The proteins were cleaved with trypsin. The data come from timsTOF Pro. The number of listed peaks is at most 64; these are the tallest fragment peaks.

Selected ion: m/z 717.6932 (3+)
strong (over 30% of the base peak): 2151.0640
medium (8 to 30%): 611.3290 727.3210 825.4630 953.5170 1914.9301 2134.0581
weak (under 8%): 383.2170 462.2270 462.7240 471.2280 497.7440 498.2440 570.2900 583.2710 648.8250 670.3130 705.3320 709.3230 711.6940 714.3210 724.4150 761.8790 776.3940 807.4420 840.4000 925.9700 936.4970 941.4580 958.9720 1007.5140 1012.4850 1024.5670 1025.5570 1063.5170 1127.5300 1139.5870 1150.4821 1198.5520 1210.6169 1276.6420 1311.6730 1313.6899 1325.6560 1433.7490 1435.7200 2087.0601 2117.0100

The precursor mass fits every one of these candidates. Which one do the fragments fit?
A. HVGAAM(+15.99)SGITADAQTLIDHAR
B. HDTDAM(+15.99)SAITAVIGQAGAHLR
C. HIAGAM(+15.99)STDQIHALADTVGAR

It's A: HVGAAM(+15.99)SGITADAQTLIDHAR. Matching the b and y ions to the spectrum gives 22 for A, 1 for B and 1 for C.

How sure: 99%
Labelled peaks:
383.2170	y3
462.2270	b10-18^2+
471.2280	b10^2+
497.7440	b11-18^2+
498.2440	y4
570.2900	y10^2+
583.2710	b6
611.3290	y5
705.3320	b15-18^2+
711.6940	prec-18^3+
714.3210	b15^2+
724.4150	y6
727.3210	b8
761.8790	b16-18^2+
776.3940	y15-17^2+
807.4420	y7-18
825.4630	y7
840.4000	b9
936.4970	y8-17
941.4580	b10
953.5170	y8
1007.5140	y20^2+
1012.4850	b11
1024.5670	y9
1063.5170	b12-64
1127.5300	b12
1139.5870	y10
1198.5520	b13
1210.6169	y11
1311.6730	y12
1914.9301	y19
2151.0640	prec